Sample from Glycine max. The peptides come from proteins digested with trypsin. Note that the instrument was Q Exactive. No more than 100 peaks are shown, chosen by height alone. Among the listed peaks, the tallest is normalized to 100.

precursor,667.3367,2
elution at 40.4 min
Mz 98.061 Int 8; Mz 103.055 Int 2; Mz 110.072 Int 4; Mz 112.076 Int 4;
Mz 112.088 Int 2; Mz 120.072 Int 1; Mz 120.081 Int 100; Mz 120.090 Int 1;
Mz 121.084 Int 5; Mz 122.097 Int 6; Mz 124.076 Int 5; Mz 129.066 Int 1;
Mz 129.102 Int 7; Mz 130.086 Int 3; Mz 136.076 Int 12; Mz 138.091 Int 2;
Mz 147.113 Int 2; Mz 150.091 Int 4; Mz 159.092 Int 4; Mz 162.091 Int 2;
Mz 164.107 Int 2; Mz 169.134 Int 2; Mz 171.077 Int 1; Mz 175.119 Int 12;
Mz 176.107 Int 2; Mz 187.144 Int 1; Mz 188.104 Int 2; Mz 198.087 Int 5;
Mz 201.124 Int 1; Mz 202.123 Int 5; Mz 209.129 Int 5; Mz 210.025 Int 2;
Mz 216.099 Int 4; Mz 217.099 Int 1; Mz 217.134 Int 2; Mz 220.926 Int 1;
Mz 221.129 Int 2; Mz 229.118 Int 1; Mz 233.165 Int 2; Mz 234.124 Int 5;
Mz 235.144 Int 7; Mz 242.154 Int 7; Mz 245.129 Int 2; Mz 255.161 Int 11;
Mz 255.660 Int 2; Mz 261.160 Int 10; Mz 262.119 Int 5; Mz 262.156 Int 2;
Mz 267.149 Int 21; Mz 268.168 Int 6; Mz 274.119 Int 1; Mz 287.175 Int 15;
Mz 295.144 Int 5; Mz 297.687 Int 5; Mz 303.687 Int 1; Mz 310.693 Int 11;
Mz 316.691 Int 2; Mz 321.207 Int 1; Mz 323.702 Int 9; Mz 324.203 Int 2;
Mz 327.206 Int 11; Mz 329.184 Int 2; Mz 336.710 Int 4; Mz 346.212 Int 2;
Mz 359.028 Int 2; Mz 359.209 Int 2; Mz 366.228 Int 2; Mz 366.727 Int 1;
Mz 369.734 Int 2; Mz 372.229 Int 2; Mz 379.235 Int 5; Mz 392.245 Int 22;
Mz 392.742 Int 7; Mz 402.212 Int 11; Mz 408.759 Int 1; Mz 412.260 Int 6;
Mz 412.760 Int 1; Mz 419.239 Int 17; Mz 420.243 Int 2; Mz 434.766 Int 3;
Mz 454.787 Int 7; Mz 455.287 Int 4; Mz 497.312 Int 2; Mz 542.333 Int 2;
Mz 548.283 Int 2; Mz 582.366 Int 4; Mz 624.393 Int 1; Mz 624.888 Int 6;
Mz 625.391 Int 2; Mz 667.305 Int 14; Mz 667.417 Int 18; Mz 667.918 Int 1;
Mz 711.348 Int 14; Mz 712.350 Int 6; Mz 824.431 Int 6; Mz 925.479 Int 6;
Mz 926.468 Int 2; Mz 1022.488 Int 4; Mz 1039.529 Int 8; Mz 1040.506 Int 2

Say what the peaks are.
112.09 imm R-NH3
120.08 imm F
121.08 imm F isotope
136.08 imm Y
175.12 y1
188.10 internal NT-CO
198.09 internal NT-H2O
216.10 internal NT
217.13 internal PF-CO
234.12 internal FN-CO
245.13 internal PF
262.12 internal FN
267.15 a2
295.14 b2
329.18 internal NTL
402.21 y3-NH3
419.24 y3
420.24 y3 isotope
548.28 y4
711.35 y5
712.35 y5 isotope
824.43 y6
925.48 y7
1022.49 y8-NH3
1039.53 y8

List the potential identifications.
FFNTLYEPFR (99%)

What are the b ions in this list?
b2.

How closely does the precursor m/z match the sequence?
Against the calculated m/z of 667.3324, the error is +6.4 ppm.